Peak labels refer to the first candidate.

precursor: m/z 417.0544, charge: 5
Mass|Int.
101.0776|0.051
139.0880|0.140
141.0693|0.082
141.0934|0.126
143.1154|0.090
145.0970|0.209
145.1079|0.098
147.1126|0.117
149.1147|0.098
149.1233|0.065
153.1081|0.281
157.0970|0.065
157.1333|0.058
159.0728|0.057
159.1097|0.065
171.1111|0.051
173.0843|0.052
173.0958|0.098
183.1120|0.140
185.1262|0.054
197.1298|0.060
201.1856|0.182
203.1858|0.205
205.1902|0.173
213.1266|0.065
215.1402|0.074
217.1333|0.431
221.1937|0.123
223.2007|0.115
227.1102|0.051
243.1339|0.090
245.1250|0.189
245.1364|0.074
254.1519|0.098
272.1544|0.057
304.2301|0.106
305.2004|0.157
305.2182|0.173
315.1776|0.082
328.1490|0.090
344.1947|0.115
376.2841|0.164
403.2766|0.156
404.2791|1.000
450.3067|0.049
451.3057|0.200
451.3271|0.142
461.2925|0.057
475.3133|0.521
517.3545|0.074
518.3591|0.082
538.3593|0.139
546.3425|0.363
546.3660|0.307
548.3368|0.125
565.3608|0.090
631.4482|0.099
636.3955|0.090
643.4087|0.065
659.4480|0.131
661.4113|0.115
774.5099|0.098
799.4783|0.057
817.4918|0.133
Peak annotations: internal PFV = 344.19 | a1 = 376.28 | b1 = 404.28 | y1 = 451.33 | b2 = 475.31 | a3 = 518.36 | b3 = 546.37 | y2-NH3 = 548.34 | y2 = 565.36 | a4 = 631.45 | y3 = 636.40 | b4 = 659.45
Proposed peptides:
1. [iTRAQ8plex]-VAALTGLPFVTAANK[iTRAQ8plex] | 99%
Chemical formula: C82[13C]14H161N23[15N]2O25
Precursor mass error: -7.2 ppm
Cleavages seen: 7 of 14
From protein: Fumarate hydratase, mitochondrial (FH, A0ABI7WHS5)
Residues: 319-333
Order not shown by the fragments: T5-A12

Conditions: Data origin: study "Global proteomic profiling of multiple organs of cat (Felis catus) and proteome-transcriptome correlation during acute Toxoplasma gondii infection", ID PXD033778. The sample originates from Felis catus. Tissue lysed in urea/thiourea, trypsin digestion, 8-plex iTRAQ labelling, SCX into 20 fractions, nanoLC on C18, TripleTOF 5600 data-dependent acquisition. The sample: time: 7 days post-infection. The proteins were cleaved with trypsin. The instrument used was TripleTOF 5600.